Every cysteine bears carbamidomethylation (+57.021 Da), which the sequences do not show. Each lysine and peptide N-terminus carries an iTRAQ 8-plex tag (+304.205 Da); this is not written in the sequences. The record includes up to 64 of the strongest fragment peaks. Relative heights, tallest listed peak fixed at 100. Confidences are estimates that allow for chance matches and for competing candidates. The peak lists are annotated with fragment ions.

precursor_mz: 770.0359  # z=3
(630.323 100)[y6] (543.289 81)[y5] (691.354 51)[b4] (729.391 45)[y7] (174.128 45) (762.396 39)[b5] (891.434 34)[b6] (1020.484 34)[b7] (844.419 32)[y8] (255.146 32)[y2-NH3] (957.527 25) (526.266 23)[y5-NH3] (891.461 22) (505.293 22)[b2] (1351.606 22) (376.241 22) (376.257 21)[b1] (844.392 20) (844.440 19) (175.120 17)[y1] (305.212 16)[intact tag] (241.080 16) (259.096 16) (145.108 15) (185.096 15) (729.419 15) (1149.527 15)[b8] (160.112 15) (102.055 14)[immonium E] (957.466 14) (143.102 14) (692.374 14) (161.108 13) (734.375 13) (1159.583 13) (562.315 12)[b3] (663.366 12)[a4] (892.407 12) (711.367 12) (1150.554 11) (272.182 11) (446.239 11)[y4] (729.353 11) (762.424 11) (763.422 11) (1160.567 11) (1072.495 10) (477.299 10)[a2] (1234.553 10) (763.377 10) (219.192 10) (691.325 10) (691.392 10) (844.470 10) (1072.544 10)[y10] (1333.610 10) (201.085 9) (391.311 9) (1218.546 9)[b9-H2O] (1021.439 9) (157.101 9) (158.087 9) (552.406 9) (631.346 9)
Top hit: AEGEAEEESDLDVSPSSPR (prob. 99%)
Elemental formula: C87[13C]7H150N25[15N]O41 | Calculated monoisotopic mass: 2307.0657 Da | Intensity explained: 53% | Protein match: Hsp90 co-chaperone Cdc37-like 1 (CDC37L1, A0ABI7WQF5) | Residues: 16-34 | Species: Felis catus

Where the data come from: The sample derives from Felis catus. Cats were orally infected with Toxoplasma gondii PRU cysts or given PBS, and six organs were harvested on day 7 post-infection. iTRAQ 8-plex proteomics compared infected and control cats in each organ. Experimental condition: time: 7 days post-infection. The proteins were cleaved with trypsin. Instrument used: TripleTOF 5600.